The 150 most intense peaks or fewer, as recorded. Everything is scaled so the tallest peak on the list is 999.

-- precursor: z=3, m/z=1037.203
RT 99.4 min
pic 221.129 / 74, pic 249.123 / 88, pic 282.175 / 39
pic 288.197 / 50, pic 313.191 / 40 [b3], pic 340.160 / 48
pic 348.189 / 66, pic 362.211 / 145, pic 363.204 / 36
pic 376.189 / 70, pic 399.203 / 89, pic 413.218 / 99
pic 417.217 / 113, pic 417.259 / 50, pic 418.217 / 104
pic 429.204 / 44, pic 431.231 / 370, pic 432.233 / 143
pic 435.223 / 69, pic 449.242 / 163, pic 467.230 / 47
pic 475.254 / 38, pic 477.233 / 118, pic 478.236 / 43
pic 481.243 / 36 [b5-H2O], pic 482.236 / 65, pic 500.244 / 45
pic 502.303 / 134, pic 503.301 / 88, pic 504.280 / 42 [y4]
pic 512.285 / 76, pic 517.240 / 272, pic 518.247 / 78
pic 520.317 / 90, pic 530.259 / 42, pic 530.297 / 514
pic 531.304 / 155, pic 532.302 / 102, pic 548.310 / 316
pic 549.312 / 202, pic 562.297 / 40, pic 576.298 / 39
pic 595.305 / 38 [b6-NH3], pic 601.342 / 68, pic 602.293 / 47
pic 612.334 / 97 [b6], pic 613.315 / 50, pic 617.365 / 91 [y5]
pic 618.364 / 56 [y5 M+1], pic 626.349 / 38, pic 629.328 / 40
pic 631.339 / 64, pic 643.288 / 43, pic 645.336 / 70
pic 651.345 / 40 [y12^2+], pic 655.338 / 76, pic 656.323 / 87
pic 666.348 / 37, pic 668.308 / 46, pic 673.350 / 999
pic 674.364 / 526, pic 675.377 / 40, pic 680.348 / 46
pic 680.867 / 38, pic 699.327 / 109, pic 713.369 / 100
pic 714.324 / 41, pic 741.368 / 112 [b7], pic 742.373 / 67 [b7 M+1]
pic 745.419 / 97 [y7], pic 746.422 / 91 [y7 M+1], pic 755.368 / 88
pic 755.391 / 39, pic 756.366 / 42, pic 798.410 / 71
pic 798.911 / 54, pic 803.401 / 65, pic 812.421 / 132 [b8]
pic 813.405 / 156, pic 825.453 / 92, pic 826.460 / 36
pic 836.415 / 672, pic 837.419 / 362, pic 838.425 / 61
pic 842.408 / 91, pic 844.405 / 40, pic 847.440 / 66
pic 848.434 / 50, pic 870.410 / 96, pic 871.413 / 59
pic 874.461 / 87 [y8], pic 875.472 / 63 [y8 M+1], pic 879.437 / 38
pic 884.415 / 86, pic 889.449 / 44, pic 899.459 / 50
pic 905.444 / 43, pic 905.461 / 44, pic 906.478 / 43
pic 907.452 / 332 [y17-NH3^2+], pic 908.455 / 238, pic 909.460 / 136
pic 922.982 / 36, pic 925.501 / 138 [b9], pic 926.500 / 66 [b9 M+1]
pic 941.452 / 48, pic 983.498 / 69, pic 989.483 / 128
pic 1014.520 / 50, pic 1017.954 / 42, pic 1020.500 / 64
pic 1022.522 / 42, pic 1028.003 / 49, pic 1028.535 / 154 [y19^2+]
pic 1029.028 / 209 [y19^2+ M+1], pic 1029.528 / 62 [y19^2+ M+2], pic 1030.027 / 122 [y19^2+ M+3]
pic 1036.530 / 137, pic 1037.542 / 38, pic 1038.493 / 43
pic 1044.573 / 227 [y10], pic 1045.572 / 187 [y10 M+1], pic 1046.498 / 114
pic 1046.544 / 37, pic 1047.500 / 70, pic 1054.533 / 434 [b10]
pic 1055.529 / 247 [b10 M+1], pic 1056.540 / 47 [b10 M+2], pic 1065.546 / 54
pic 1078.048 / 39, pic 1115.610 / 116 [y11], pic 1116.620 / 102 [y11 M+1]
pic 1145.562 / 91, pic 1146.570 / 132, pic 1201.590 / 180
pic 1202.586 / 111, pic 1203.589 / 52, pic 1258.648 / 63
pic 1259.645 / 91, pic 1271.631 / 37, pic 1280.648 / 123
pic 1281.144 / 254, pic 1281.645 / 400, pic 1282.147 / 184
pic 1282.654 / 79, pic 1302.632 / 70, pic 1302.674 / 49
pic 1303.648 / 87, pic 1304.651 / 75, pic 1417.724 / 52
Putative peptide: QAIDALEALEPQNSTNIWAGLEAGLESLR
Assignment confidence: 90%
Molecular formula: C135H217N37O47 | Share of listed intensity explained: 21% | Bond coverage: 13 of 28 | Residues whose order the peaks leave open: Q1-I3, D4-L6, P11-I17, G20-L21, A23-G24, E26-R29

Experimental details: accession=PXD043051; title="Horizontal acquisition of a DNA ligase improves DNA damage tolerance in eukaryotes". Species sampled: Adineta vaga. The sample: material: whole animal soluble protein extract. Digestion: trypsin. Spectrometer: timsTOF Pro.